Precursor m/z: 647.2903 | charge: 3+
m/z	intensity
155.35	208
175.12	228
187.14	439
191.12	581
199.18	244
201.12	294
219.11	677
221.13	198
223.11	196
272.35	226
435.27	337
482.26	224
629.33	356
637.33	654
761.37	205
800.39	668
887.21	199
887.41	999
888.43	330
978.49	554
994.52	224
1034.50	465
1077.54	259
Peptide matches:
- EVSSGSEETFSYSDFLR, probability 0.90
Mods: none
Chemical formula: C84H122N20O33
Calculated monoisotopic mass: 1938.8483 Da
Precursor mass error: +0.4 ppm
Peak assignments: y1 175.12 | a2 201.12 | y3 435.27 | y5 637.33 | y6 800.39 | y8 1034.50

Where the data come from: Material from Mus musculus was analysed. The digesting enzyme was trypsin. Measured on Orbitrap Exploris 480 (HCD).